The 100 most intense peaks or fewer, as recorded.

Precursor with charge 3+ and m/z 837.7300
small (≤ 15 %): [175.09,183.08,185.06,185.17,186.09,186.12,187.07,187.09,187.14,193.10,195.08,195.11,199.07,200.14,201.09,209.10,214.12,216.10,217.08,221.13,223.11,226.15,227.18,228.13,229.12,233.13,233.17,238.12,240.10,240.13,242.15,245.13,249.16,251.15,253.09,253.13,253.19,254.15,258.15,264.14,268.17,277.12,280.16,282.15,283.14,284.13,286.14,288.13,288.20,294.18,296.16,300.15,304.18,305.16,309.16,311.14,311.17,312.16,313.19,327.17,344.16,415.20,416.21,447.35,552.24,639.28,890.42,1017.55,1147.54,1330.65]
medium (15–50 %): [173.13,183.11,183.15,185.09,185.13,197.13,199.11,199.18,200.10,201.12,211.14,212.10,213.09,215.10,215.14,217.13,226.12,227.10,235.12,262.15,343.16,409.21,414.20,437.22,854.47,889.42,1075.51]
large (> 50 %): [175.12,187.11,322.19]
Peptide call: DVQALWTN[+0.9840]DHALAWHLSDDFR
Chance of being right: 70%
Other contenders: DVQALWTNDHALAWHLSDDFR as its M+1 isotope (prob. 25%)
Protein match: Sushi domain-containing protein 2 (SUSD2, Q9UGT4)
Organism: Homo sapiens
Neutral mass: 2510.168 Da
Annotated peaks for the first candidate: 175.12: y(1); 187.11: a(2); 215.10: b(2); 304.18: y(2)-H2O; 305.16: y(2)-NH3; 311.14: y(5)-H2O++; 313.19: internal QAL; 322.19: y(2); 343.16: b(3); 344.16: b(3) 13C; 414.20: b(4); 437.22: y(3); 552.24: y(4); 639.28: y(5); 889.42: y(7); 890.42: y(7) 13C; 1075.51: y(8); 1330.65: y(11)

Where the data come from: The sample under study is from Homo sapiens. Conditions of this sample: material: urinary exosomes. Proteolytic enzyme: trypsin. Ions fragmented via HCD.